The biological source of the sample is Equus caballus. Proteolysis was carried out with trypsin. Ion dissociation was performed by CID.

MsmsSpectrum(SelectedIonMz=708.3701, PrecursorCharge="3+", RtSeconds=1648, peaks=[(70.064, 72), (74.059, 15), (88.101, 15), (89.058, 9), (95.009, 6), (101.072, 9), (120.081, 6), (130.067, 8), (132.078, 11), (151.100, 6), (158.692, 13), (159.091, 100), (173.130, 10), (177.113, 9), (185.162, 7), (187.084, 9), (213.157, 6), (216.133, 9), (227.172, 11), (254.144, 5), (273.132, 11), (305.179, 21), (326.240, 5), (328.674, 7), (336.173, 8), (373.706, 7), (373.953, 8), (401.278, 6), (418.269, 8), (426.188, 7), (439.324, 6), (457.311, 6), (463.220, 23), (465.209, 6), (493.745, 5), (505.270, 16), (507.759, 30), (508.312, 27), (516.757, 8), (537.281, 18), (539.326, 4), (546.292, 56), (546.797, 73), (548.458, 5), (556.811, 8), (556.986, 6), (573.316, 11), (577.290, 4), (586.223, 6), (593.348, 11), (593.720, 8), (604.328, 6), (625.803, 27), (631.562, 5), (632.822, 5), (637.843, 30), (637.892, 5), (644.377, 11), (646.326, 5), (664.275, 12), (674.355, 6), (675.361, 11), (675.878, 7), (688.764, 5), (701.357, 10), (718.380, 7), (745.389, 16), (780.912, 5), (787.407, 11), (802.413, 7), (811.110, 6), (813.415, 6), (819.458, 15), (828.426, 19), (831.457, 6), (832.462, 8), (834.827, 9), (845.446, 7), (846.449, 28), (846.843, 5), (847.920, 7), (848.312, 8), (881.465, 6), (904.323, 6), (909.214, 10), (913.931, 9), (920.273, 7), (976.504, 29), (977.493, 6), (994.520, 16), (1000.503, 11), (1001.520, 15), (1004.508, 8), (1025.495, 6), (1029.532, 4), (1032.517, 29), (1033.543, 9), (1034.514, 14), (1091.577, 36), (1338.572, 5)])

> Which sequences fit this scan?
{"RPGVYTATWPYLNWIASK": 0.99}

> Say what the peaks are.
70.06 (P immonium); 74.06 (y1++); 159.09 (W immonium); 216.13 (y2-H2O+); 305.18 (y3+); 328.67 (b6-H2O++); 418.27 (y4+); 507.76 (b9-H2O++); 516.76 (b9++); 537.28 (y9-H2O++); 546.29 (y9++); 546.80 (y9++ 13C); 573.32 (b5+); 674.36 (b6+); 701.36 (y6-NH3+); 718.38 (y6+); 745.39 (b7+); 787.41 (internal PYLNWI); 828.43 (b8-H2O+); 831.46 (y7+); 846.45 (b8+); 976.50 (y8-H2O+); 977.49 (y8-NH3+); 994.52 (y8+); 1032.52 (b9+); 1091.58 (y9+)

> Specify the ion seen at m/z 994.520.
At m/z 994.520 the ion is y8+, which denotes the last 8 residues (YLNWIASK), charge 1+.